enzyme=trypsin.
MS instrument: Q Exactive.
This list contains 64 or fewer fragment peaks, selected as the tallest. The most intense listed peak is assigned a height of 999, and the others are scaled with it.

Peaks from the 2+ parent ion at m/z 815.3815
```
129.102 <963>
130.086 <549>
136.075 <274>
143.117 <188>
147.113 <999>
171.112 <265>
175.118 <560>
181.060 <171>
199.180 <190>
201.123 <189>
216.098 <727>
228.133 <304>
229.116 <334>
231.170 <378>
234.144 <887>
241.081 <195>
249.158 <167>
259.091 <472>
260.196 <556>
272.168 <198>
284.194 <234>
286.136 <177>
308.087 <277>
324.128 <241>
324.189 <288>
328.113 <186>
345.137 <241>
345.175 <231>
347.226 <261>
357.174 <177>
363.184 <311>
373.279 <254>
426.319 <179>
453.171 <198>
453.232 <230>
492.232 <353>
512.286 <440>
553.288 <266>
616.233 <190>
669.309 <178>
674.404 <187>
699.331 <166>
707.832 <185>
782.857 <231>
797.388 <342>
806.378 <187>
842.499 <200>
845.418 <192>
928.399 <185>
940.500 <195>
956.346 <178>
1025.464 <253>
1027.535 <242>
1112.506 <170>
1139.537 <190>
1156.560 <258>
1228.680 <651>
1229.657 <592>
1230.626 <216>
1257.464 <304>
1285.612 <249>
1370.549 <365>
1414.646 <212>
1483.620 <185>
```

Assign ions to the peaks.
[(129.102, "y1-H2O"), (130.086, "y1-NH3"), (147.113, "y1"), (216.098, "b2"), (260.196, "y2"), (328.113, "b3-NH3"), (345.137, "b3"), (373.279, "y3"), (674.404, "y6"), (699.331, "y12-NH3++"), (707.832, "y12++"), (806.378, "p-H2O++"), (940.500, "y8"), (956.346, "b8"), (1027.535, "y9"), (1139.537, "y10-NH3"), (1156.560, "y10"), (1257.464, "b11"), (1285.612, "y11"), (1370.549, "b12"), (1414.646, "y12"), (1483.620, "b13")]

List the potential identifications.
{"SQEEESHEATELLK": "99%"}